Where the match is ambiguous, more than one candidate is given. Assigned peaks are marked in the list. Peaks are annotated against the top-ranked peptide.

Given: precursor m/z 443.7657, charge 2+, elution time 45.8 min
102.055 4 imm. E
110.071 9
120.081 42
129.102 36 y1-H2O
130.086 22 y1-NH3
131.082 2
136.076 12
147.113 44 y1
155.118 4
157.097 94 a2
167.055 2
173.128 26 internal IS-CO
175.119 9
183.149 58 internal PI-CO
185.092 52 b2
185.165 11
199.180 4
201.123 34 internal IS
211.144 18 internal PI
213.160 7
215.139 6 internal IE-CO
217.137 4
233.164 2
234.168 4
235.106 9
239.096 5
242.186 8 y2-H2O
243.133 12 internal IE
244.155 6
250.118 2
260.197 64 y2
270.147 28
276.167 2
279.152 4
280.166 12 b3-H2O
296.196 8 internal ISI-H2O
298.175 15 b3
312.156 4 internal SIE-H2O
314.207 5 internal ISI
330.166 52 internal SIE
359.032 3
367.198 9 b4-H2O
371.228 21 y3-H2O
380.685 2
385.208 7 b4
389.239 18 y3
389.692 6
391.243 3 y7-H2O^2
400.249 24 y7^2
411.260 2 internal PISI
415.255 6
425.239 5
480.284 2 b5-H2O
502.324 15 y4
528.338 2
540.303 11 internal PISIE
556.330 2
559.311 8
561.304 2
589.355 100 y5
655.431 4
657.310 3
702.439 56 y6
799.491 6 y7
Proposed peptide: SPISIEIK, 99%
Modifications: none; Matched intensity: 80%; Bonds covered: 7 of 7; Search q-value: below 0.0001; Precursor neutral mass: 885.517 Da; Order not fixed by the main ion series: none

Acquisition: Source species: Drosophila melanogaster. Protease used: trypsin. Spectra from Q Exactive, fragmentation method HCD.